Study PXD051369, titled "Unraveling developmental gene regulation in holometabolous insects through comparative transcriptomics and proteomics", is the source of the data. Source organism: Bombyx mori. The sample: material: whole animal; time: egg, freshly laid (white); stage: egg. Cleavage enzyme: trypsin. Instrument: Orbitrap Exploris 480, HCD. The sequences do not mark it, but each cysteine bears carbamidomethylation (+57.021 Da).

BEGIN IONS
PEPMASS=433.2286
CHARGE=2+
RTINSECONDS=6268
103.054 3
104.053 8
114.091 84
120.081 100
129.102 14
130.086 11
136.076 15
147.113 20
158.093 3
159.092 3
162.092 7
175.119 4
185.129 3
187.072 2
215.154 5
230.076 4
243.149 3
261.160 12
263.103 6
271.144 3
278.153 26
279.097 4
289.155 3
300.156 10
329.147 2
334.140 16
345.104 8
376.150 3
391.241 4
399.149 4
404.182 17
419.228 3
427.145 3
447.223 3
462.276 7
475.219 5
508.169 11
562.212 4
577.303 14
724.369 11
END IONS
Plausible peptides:
1) (ac)-VFDAIMK (prob. 0.90)
Modified residues: acetylation on the N-terminus
Formula: C40H64N8O11S
Theoretical neutral mass: 864.4415 Da
Mass error: +1.3 ppm
Matched intensity: 81%
Observed mass: 864.443 Da
Residues the ladder does not order: none
Ion assignments: 104.05 imm. M, 114.09 a1, 120.08 imm. F, 129.10 y1-18, 130.09 y1-17, 147.11 y1, 185.13 int. AI, 187.07 int. DA, 261.16 a2, 263.10 int. FD, 271.14 b2-18, 278.15 y2, 289.16 b2, 300.16 int. DAI, 334.14 int. FDA, 391.24 y3, 404.18 b3, 447.22 a4, 462.28 y4, 475.22 b4, 577.30 y5, 724.37 y6